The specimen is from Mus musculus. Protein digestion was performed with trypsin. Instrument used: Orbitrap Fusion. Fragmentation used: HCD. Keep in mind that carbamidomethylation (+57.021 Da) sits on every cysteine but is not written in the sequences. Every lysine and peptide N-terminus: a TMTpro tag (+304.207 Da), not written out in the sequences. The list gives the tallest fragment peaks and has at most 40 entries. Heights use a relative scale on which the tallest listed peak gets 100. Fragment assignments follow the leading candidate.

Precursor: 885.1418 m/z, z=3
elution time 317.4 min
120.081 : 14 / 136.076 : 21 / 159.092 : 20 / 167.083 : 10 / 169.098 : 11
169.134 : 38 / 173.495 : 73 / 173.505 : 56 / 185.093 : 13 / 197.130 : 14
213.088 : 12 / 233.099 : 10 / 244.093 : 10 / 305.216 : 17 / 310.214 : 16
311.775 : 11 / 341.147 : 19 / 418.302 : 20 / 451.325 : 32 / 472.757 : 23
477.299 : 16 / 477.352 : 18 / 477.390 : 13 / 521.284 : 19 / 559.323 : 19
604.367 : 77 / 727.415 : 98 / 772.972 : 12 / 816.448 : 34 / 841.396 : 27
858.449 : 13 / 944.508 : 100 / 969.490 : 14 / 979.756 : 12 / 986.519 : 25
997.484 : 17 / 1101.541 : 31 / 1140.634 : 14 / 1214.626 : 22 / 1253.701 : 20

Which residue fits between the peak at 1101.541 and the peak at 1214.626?
Gap 113.085: leucine or isoleucine (L/I), residue mass 113.084.

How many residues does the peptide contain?
21 amino acid residues.

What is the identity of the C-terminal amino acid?
Arginine [R].

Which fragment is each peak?
559.323 is y5 | 727.415 is y7 | 858.449 is y8 | 986.519 is y9 | 1101.541 is y10 | 1214.626 is y11 | 418.302 is b1 | 604.367 is b3 | 816.448 is b5 | 944.508 is b6 | 1140.634 is b8 | 1253.701 is b9 | 969.490 is y9-NH3 | 167.083 is int(PS-H2O) | 169.098 is int(PA) | 169.134 is int(PV-CO) | 185.093 is int(PS) | 197.130 is int(PV) | 213.088 is int(DP) | 244.093 is int(DQ) | 310.214 is int(PVL) | 341.147 is int(PDQ) | 159.092 is immonium W | 305.216 is whole tag

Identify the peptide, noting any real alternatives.
IADPDQPVLWLDQMPAPSLSR
Probability: 0.99
Not ruled out: none in contention

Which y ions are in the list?
y5, y7, y8, y9, y10 and y11.

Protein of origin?
Tetratricopeptide repeat domain 13 (Ttc13, A0A1L1SSC7), residues 560 to 580.